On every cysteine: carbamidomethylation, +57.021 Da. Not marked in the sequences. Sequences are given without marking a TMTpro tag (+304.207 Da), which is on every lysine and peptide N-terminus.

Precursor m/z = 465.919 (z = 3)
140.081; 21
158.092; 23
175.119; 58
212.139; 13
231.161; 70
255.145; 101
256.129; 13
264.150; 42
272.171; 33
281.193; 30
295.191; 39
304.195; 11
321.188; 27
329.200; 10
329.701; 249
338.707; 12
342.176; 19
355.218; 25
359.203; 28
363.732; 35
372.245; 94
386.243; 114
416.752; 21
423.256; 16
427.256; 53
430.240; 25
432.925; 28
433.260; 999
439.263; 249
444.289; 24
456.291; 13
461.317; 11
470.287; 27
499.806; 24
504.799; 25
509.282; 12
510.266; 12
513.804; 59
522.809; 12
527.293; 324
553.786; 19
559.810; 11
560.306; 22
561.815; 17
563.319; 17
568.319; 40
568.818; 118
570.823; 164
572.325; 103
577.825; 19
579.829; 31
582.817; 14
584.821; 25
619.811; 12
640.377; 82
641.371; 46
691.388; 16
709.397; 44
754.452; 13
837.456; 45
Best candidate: RQS(+79.97)LPASPR
Est. probability: 0.99
Mods: phosphorylation on S3
Calculated mass: 1394.7356 Da
Explained intensity: 63%
Bond coverage: 8 of 8
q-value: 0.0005
Source protein: MAP7 domain-containing protein 1 (MAP7D1, Q3KQU3)
Location: 440-448
Measured neutral mass: 1394.735 Da
Assigned peaks: 158.092 y1-17 | 175.119 y1 | 231.161 b1^2 | 255.145 y2-17 | 256.129 int. PAS | 264.150 y5^2 | 272.171 y2 | 295.191 b2^2 | 329.701 b3-98^2 | 342.176 y3-17 | 359.203 y3 | 386.243 b4-98^2 | 430.240 y4 | 433.260 parent-98^3 | 461.317 b1 | 470.287 b6-98^2 | 509.282 y5-18 | 510.266 y5-17 | 513.804 b7-98^2 | 527.293 y5 | 553.786 b7-18^2 | 640.377 y6 | 709.397 y7-98 | 837.456 y8-98

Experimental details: Origin (species): Homo sapiens. The sample: run type: fraction series; extract: Fe-NTA phosphopeptide enrichment; fraction: 23. Enzymatic digestion was performed using trypsin. For these measurements the instrument was Orbitrap Ascend and fragmentation was done by HCD.